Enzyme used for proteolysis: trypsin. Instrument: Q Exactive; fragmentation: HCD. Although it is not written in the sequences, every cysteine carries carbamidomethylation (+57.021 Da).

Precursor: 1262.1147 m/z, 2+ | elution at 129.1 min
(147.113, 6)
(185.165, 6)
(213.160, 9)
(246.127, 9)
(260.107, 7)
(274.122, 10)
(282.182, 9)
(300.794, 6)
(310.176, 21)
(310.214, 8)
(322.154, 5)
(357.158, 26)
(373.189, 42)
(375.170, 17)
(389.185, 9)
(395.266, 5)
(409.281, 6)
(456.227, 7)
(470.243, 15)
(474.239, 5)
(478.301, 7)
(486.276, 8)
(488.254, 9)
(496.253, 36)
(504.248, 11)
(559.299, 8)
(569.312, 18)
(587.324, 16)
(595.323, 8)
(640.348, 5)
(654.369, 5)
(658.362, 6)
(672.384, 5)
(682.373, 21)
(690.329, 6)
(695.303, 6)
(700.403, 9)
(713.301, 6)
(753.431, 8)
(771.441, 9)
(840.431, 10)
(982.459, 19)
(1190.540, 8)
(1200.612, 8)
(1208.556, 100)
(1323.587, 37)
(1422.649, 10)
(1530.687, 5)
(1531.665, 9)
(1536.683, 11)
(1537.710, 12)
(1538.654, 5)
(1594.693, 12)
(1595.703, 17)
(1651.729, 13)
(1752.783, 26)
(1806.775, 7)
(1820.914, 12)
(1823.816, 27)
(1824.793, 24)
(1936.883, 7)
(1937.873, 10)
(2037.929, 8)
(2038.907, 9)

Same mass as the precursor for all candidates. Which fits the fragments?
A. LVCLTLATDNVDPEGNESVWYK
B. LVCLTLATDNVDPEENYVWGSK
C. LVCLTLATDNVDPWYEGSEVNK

Chosen: A (LVCLTLATDNVDPEGNESVWYK). The counts of b and y ions that match are 21 for A, 18 for B and 17 for C.

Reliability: probable
Peak assignments: 147.11 (y1) | 185.17 (a2) | 213.16 (b2) | 246.13 (internal CL-CO) | 260.11 (internal VC) | 274.12 (internal CL) | 310.18 (y2) | 357.16 (internal CLT-H2O) | 373.19 (b3) | 375.17 (internal CLT) | 474.24 (internal VCLT) | 486.28 (b4) | 488.25 (internal CLTL) | 496.25 (y3) | 569.31 (b5-H2O) | 587.32 (b5) | 595.32 (y4) | 700.40 (b6) | 753.43 (b7-H2O) | 771.44 (b7) | 982.46 (y8) | 1190.54 (y10-H2O) | 1200.61 (b11) | 1208.56 (y10) | 1323.59 (y11) | 1422.65 (y12) | 1536.68 (y13) | 1651.73 (y14) | 1752.78 (y15) | 1806.78 (y16-NH3) | 1823.82 (y16) | 1936.88 (y17) | 1937.87 (y17 isotope) | 2037.93 (y18)